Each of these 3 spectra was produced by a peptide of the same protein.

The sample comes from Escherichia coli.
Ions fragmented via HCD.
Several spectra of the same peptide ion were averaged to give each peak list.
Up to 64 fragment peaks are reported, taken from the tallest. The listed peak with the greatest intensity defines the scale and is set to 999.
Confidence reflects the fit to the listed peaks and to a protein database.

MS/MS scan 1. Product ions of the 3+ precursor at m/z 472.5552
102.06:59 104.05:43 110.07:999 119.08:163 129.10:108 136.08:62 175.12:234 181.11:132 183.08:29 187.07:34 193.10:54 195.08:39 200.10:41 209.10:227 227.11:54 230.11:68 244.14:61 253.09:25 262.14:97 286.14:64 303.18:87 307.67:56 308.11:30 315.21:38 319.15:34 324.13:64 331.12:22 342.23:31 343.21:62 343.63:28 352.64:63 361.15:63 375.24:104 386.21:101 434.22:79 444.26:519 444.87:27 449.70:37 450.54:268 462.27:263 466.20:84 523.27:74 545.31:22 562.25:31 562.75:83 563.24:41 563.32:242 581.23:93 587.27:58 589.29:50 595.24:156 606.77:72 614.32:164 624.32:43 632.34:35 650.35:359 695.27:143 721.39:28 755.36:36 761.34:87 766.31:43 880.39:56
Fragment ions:
  175.12 y1 +R
  375.24 y3 +TV
  462.27 y4 +S
  563.32 y5 +T
  650.35 y6 +S
  721.39 y7 +A
  187.07 b2 +AD
  324.13 b3 +H
  581.23 b5 +EQ
  695.27 b6 +N
  766.31 b7 +A
  444.26 y4-H2O
  545.31 y5-H2O
  632.34 y6-H2O
  253.09 internal DH
  102.06 imm(E)
  110.07 imm(H)
Best match: ADHEQNASTSTVR (confident)

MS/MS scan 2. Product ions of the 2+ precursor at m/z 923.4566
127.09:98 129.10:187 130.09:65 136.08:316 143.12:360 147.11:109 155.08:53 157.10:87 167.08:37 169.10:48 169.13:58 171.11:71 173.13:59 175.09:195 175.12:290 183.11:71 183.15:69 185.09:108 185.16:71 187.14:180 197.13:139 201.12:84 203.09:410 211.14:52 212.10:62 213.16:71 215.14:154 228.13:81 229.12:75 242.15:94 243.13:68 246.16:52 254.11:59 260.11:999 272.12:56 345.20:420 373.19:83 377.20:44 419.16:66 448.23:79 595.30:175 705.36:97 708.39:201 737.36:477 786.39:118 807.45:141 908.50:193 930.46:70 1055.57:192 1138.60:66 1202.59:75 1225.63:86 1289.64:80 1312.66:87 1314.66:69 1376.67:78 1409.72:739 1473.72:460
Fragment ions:
  175.12 y1 +R
  246.16 y2 +A
  377.20 y3 +M
  448.23 y4 +A
  595.30 y5 +F
  708.39 y6 +I
  807.45 y7 +V
  908.50 y8 +T
  1055.57 y9 +F
  1289.64 y11 +SM[Oxidation]
  1376.67 y12 +S
  1473.72 y13 +P
  737.36 y13^2+
  203.09 b2 +AM
  260.11 b3 +G
  373.19 b4 +I
  1138.60 y10-CH4SO
  1225.63 y11-CH4SO
  1312.66 y12-CH4SO
  1409.72 y13-CH4SO
  705.36 y13-CH4SO^2+
  175.09 a2
  345.20 a4
  143.12 internal GI-CO
  157.10 internal PS-CO
  167.08 internal PS-H2O
  171.11 internal GI
  173.13 internal TV-CO
  183.11 internal TV-H2O
  183.15 internal IP-CO
  185.09 internal PS
  185.16 internal VI-CO
  201.12 internal TV
  211.14 internal IP
  213.16 internal VI
  254.11 internal PSS-H2O
  272.12 internal PSS
  419.16 internal PSSM[Oxidation]
Best match: AMGIPSSM[Oxidation]FTVIFAMAR (confident)

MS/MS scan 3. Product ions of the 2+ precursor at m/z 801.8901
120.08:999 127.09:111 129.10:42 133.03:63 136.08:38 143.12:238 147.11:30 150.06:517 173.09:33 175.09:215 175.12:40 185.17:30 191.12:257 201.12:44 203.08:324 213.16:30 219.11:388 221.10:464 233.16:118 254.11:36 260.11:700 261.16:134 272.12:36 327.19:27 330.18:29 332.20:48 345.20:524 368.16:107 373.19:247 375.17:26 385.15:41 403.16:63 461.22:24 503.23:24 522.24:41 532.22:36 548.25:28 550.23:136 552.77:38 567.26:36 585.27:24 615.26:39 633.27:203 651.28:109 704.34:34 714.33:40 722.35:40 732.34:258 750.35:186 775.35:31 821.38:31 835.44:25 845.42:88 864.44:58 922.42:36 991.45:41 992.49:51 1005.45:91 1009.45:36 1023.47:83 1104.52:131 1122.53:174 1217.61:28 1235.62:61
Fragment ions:
  150.06 y1 +M
  221.10 y2 +A
  368.16 y3 +F
  203.08 b2 +AM
  260.11 b3 +G
  373.19 b4 +I
  775.35 b8
  922.42 b9 +F
  1023.47 b10 +T
  1122.53 b11 +V
  1235.62 b12 +I
  1005.45 b10-H2O
  1104.52 b11-H2O
  1217.61 b12-H2O
  175.09 a2
  345.20 a4
  185.17 internal VI-CO
  191.12 internal FA-CO
  201.12 internal TV
  213.16 internal VI
  219.11 internal FA
  233.16 internal IF-CO
  254.11 internal PSS-H2O
  261.16 internal IF
  272.12 internal PSS
  332.20 internal IFA
  403.16 internal PSSM
  550.23 internal PSSMF
  651.28 internal PSSMFT
  120.08 imm(F)
Best match: AMGIPSSMFTVIFAM (confident)

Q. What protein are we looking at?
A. Citrate synthase (gltA, P0ABH7).

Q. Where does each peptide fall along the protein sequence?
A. ADHEQNASTSTVR (228-240), AMGIPSSMFTVIFAM (372-386), AMGIPSSMFTVIFAMAR (372-388).

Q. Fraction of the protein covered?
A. Sequence coverage: 30/427 residues, 7%.